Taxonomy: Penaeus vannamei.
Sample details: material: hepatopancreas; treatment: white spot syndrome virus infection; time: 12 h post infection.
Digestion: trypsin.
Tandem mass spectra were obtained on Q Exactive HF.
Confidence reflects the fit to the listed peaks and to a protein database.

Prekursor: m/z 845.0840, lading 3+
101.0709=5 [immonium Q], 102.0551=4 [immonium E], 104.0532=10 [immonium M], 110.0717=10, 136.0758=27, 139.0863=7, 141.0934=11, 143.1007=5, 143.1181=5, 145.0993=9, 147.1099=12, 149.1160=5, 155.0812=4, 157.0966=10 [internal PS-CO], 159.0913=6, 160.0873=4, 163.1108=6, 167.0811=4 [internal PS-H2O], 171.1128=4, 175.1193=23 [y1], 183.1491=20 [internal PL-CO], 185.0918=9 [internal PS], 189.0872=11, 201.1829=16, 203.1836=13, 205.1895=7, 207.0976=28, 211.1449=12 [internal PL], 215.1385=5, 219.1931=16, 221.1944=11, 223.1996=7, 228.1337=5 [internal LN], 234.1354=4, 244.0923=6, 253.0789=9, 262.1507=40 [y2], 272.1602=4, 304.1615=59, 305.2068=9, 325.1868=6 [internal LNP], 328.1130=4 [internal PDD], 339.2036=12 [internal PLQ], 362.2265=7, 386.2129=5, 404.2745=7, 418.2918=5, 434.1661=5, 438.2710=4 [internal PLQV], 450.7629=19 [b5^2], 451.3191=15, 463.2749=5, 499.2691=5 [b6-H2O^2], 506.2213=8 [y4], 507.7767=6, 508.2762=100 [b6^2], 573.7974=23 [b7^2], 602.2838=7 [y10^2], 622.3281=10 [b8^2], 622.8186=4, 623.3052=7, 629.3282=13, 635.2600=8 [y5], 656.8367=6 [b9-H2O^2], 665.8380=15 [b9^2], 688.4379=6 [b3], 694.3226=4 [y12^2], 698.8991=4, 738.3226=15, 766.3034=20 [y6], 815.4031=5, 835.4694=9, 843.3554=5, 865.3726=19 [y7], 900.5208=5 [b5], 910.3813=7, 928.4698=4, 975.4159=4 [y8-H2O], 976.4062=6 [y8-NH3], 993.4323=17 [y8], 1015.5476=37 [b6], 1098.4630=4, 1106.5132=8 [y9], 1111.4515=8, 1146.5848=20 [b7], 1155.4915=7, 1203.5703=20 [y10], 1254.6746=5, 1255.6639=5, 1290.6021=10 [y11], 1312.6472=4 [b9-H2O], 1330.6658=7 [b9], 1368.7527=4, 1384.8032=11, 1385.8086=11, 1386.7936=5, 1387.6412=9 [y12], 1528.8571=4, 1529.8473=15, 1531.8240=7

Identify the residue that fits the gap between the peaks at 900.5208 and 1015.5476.
A difference of 115.0268 is observed; it matches aspartate (D), residue mass 115.0269.

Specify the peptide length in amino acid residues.
Peptide length = 19 residues.

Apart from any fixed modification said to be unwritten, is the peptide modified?
Yes. What should be reported: an iTRAQ 8-plex tag on the N-terminus.

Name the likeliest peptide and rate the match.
{"(itraq8)-RLNPDDMPSPLQVMEEDSR": "firm"}

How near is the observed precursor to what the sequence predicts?
Calculation gives m/z 845.0825, hence an error of +1.8 ppm.

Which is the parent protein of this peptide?
Protein transport protein Sec24C (C7M84_012912, A0A3R7SNY8), residues 470 to 488.